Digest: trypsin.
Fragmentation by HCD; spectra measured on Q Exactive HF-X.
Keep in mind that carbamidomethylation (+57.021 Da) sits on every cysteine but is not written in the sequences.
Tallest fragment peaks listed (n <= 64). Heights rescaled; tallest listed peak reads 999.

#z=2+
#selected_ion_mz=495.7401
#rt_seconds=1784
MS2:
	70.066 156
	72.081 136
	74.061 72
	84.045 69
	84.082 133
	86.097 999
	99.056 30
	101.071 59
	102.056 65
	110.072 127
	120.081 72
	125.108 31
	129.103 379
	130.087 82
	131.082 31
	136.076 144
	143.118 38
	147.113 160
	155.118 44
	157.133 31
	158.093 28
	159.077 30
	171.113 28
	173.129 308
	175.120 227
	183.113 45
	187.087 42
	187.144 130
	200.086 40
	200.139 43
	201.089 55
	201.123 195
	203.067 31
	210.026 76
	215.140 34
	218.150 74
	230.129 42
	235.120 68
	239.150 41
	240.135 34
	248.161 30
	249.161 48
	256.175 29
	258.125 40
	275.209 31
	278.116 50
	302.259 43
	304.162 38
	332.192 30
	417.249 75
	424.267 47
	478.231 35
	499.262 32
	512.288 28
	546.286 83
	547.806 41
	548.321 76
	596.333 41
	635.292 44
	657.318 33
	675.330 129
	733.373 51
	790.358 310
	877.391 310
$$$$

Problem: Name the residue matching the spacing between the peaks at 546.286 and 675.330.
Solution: Spacing 129.044 -> glutamate (E), residue mass 129.043.

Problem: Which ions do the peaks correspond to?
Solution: y(1) at 175.120; y(2) at 304.162; y(3) at 417.249; y(4) at 546.286; y(5) at 675.330; y(6) at 790.358; y(7) at 877.391; b(2) at 201.123; y(1)-NH3 at 158.093; y(5)-H2O at 657.318; b(2)-H2O at 183.113; a(2) at 173.129; internal SD at 203.067; immonium E-H2O at 84.045; immonium L/I at 86.097; immonium E at 102.056

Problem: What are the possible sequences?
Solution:
- LSDEEIER (0.99)

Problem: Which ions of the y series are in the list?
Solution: y1, y2, y3, y4, y5, y6 and y7.

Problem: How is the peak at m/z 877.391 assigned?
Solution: The peak at m/z 877.391 comes from y(7), that is, the last 7 residues (SDEEIER), charge 1+.